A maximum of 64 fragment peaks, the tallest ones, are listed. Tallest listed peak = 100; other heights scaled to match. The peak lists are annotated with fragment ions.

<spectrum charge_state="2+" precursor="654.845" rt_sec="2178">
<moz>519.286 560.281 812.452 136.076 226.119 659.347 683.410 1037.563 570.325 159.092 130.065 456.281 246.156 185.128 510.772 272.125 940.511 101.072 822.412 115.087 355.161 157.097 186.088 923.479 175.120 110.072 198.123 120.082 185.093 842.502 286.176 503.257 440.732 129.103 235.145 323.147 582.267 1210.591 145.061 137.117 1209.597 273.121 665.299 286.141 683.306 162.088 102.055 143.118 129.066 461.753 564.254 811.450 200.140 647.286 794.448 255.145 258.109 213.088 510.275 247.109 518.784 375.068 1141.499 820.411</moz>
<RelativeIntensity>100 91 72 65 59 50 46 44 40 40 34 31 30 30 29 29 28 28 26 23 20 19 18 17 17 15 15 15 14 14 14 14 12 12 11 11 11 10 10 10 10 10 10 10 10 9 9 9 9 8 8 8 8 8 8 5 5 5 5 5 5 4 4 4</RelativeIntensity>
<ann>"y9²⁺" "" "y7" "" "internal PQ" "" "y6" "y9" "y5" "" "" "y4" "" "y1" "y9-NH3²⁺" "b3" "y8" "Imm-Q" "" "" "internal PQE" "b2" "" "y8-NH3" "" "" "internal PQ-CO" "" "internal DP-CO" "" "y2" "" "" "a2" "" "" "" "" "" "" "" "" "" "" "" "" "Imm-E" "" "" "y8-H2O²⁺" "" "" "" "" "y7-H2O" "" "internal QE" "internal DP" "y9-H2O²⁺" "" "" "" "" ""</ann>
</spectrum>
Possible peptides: {"VGDPQELNGITR(+10.01)": "99%"}
Modified residues: a heavy SILAC label on R12
Chemical formula: C48[13C]6H91N13[15N]4O20
Intensity explained: 51%
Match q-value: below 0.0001
From protein: Fatty acid synthase (FASN, P49327)
Protein positions: 299-310
Observed mass: 1307.675 Da
Residues whose order the peaks leave open: V1-G2, G9-I10

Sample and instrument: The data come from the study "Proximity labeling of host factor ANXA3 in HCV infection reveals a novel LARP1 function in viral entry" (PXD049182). Experimental condition: organism: Homo sapiens; hepatitis C virus; strain: Huh7.5; material: cell lysate streptavidin pull-down; extract: biotinylated proteins, streptavidin enrichment, in-gel trypsin digest. The proteins had been digested by trypsin. For these measurements the instrument was Q Exactive and fragmentation was done by HCD.